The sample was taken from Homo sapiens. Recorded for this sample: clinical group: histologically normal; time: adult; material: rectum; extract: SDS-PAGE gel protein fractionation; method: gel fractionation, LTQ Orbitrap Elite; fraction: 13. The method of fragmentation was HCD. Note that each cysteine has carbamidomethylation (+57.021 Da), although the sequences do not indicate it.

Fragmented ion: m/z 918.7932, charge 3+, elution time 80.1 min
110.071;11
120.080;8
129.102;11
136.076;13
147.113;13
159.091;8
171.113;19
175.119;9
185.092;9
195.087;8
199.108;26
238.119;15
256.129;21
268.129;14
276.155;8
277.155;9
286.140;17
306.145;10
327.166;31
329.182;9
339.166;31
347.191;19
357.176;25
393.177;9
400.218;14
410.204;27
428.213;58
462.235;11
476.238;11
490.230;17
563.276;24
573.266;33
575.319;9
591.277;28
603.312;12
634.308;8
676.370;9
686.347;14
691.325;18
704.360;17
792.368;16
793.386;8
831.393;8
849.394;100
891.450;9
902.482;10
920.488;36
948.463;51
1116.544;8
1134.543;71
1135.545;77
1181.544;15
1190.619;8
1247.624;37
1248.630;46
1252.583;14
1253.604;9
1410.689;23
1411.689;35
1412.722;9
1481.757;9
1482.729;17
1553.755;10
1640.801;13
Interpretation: [+42.0106]-SNDAFVLKTPSAAYLWVGTGASEAEK [95%]
Calculated mass: 2753.3548 Da
Precursor error: +1.1 ppm
Backbone bonds with an ion: 12 of 25
Taxon: Homo sapiens
Stretches of unproven order: S1-A13, A21-S22
Ion assignments: 120.080 is imm(F) | 129.102 is y1-H2O | 136.076 is imm(Y) | 147.113 is y1 | 159.091 is imm(W) | 238.119 is internal PSA-H2O | 256.129 is internal PSA | 268.129 is internal TPS-H2O | 276.155 is y2 | 286.140 is internal TPS | 306.145 is internal AAY | 327.166 is internal PSAA | 329.182 is y3-H2O | 347.191 is y3 | 357.176 is internal TPSA | 393.177 is internal SAAY | 476.238 is y4 | 490.230 is internal PSAAY | 603.312 is internal PSAAYL | 634.308 is y6 | 691.325 is y7 | 792.368 is y8 | 831.393 is y9-H2O | 849.394 is y9 | 948.463 is y10 | 1116.544 is y11-H2O | 1134.543 is y11 | 1135.545 is y11 13C | 1247.624 is y12 | 1248.630 is y12 13C | 1410.689 is y13 | 1411.689 is y13 13C